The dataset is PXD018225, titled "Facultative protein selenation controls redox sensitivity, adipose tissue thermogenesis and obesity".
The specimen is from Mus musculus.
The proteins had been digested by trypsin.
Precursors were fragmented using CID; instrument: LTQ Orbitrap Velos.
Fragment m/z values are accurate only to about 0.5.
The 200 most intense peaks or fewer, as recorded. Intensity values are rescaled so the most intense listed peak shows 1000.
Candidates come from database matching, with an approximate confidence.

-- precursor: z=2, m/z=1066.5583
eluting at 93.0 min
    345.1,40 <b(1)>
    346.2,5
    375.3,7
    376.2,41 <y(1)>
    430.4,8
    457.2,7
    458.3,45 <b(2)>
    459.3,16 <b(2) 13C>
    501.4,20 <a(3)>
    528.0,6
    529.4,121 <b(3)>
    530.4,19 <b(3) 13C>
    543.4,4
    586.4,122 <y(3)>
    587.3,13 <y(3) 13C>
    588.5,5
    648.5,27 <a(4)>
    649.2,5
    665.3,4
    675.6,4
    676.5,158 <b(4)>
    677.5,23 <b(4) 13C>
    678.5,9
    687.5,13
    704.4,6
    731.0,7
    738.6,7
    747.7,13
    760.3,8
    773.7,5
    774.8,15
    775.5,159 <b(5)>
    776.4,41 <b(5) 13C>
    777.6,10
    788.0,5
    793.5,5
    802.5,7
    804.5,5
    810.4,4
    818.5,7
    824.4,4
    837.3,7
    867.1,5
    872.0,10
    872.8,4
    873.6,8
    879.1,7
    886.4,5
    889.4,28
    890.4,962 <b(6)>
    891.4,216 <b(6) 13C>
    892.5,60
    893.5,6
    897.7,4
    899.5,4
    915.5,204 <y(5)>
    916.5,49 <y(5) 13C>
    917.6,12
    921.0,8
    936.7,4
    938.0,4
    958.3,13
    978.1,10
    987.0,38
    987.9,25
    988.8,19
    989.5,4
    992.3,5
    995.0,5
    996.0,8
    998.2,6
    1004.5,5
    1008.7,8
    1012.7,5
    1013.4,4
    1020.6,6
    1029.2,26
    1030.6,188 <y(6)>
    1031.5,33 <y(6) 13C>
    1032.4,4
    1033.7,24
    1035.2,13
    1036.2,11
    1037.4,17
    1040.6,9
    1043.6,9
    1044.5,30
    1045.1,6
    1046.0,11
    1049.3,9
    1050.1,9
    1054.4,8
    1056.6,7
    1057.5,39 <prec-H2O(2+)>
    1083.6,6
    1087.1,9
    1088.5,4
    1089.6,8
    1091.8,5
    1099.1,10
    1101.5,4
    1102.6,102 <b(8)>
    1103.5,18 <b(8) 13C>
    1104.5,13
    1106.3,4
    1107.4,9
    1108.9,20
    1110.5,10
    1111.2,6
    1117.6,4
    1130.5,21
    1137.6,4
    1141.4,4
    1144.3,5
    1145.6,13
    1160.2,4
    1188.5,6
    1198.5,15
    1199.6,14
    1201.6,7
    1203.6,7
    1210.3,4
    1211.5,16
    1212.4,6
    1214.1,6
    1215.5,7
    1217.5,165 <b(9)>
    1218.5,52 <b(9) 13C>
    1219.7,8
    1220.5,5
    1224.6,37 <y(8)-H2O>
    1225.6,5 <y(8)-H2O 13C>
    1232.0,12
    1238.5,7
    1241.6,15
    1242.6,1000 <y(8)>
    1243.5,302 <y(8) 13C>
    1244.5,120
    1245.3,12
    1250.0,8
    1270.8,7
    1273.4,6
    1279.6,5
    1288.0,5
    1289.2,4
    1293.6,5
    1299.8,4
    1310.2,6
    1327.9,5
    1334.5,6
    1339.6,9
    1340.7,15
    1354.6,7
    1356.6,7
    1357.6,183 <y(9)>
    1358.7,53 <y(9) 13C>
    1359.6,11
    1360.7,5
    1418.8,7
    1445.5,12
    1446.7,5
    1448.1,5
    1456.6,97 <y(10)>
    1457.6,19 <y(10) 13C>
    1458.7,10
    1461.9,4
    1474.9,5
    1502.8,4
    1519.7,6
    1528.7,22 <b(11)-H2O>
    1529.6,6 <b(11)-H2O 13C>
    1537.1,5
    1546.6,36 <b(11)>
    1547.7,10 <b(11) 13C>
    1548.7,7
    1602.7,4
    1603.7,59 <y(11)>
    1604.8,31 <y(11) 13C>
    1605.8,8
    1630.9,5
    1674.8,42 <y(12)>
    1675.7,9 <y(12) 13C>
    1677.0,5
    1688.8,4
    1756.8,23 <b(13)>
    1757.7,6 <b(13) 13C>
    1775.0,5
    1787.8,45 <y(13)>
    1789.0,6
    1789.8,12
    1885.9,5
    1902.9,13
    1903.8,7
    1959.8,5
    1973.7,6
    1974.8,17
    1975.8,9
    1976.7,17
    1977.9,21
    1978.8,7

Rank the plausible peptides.
(tmt)-DLAFVDPDDC(nem)TPLK(tmt) [high]

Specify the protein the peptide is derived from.
Metal transporter CNNM2 (Cnnm2, Q3TWN3), residues 499 to 512; number of other genes with the same peptide: 1.

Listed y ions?
y1, y3, y5, y6, y8, y9, y10, y11, y12 and y13.

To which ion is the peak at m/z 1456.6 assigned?
m/z 1456.6, ion y(10), the last 10 residues (VDPDDCTPLK), charge 1+.